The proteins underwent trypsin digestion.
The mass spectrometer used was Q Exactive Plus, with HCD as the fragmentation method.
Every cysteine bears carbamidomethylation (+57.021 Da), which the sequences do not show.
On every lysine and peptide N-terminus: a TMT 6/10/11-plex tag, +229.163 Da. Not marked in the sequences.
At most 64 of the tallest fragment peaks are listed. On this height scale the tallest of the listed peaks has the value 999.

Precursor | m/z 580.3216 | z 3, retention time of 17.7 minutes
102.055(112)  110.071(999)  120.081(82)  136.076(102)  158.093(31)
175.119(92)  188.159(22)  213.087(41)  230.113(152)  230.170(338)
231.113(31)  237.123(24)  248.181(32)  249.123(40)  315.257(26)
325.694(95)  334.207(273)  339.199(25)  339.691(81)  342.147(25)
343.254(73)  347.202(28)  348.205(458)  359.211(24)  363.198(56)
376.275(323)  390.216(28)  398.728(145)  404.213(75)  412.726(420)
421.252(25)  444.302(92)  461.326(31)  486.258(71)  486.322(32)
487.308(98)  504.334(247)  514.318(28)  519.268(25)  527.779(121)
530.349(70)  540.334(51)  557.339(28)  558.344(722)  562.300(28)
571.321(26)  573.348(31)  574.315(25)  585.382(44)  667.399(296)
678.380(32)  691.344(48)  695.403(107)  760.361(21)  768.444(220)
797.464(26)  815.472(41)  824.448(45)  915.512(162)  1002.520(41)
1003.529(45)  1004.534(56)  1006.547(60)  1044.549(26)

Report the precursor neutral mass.
Subtract 1.00728 from the m/z and multiply the result by 3: 1737.943 Da.

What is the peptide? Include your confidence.
LTNHEFTYQK (prob. 99%)

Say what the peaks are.
110.071 = immonium H | 558.344 = b3 | 348.205 = b4^2 | 412.726 = b5^2 | 230.170 = tag ion | 376.275 = y1 | 667.399 = y3 | 504.334 = y2 | 768.444 = y4 | 915.512 = y5 | 527.779 = b7-H2O^2 | 102.055 = immonium E | 695.403 = b4 | 136.076 = immonium Y | 487.308 = y2-NH3 | 444.302 = b2 | 120.081 = immonium F | 339.691 = b4-NH3^2 | 404.213 = b5-NH3^2 | 343.254 = b1 | 486.258 = b6^2 | 530.349 = a3 | 540.334 = b3-H2O | 824.448 = b5 | 249.123 = int. FT | 486.322 = y2-H2O | 678.380 = b4-NH3 | 231.113 = int. FT-H2O | 315.257 = a1 | 1044.549 = y6 | 574.315 = prec-H2O^3 | 339.199 = b4-H2O^2

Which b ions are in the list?
b1, b2, b3, b4, b5 and b6.

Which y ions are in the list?
y1, y2, y3, y4, y5 and y6.

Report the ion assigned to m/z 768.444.
Assignment for m/z 768.444: y4, i.e. the last 4 residues (TYQK), charge 1+.